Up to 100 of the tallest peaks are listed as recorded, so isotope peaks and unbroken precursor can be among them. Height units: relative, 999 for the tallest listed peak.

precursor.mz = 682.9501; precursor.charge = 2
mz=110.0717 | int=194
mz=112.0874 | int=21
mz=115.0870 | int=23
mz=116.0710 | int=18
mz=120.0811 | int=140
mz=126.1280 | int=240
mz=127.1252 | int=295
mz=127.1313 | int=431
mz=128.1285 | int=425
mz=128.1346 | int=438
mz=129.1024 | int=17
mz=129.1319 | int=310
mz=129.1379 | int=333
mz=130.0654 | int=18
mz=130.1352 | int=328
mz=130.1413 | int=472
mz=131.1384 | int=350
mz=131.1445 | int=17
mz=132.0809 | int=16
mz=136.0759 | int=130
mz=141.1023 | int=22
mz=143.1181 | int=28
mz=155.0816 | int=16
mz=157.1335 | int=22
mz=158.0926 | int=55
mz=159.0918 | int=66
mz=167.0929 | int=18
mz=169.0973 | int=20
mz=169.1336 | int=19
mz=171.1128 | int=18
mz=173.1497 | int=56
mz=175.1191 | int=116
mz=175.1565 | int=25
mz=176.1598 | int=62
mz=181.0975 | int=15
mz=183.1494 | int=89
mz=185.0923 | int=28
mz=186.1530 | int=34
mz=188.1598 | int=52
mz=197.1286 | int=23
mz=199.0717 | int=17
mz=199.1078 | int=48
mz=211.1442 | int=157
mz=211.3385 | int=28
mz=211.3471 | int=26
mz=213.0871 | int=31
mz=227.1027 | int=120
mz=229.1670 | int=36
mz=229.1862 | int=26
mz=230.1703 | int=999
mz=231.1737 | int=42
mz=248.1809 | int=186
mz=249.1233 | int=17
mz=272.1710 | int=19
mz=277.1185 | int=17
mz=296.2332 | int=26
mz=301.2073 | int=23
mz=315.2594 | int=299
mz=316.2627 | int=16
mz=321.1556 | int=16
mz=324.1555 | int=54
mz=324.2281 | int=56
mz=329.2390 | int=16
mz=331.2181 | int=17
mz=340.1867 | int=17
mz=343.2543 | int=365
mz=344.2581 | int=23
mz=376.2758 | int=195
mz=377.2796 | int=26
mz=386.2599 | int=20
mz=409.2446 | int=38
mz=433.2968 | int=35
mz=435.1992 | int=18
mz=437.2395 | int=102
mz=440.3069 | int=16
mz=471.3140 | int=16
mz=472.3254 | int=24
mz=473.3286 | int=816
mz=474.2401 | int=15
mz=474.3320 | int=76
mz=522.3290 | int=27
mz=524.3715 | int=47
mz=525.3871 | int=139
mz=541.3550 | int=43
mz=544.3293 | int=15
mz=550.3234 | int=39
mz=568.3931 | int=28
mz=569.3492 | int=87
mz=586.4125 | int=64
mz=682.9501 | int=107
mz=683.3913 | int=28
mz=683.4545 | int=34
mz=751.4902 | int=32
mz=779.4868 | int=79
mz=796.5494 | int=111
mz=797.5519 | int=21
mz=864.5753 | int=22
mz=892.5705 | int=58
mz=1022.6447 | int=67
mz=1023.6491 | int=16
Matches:
#1 [TMT6plex]-LPEPLIPK[TMT6plex] (99%)
Elemental formula: C60[13C]8H115N11[15N]2O15 | Calculated mass: 1363.8845 Da | Share of listed intensity explained: 74% | Cleavages seen: 6 of 7 | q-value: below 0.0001 | Order taken from the database: P4-L5
Peak labels: {"230.1703": "intact tag", "473.3286": "y2", "130.1413": "reporter ion", "128.1346": "reporter ion", "127.1313": "reporter ion", "128.1285": "reporter ion", "343.2543": "b1", "131.1384": "reporter ion", "129.1379": "reporter ion", "130.1352": "reporter ion", "129.1319": "reporter ion", "315.2594": "a1", "127.1252": "reporter ion", "126.1280": "reporter ion", "376.2758": "y1", "796.5494": "y5", "682.9501": "prec 2+", "437.2395": "internal PEPL", "569.3492": "b3", "779.4868": "b5", "474.3320": "y2 isotope", "1022.6447": "y7", "586.4125": "y3", "892.5705": "b6", "324.2281": "internal PLI", "324.1555": "internal PEP", "541.3550": "a3", "231.1737": "intact tag isotope", "550.3234": "internal PEPLI", "683.4545": "prec 2+ isotope", "751.4902": "a5", "377.2796": "y1 isotope", "344.2581": "b1 isotope", "864.5753": "a6", "797.5519": "y5 isotope", "340.1867": "internal EPL", "131.1445": "reporter ion", "1023.6491": "y7 isotope", "316.2627": "a1 isotope", "440.3069": "b2"}

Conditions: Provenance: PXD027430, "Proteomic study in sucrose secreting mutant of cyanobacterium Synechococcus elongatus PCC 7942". The sample was obtained from Synechococcus elongatus PCC 7942 = FACHB-805. Protein pellets digested with trypsin in ammonium bicarbonate/trifluoroethanol after TCEP/iodoacetamide; C18 StageTip cleanup; TMT labelling, pooled, SepPak cleanup; nanoLC C18 125 min gradient; Q Exactive HF-X, top-10 HCD. The sample: strain: PCC 7942. The digesting enzyme was trypsin.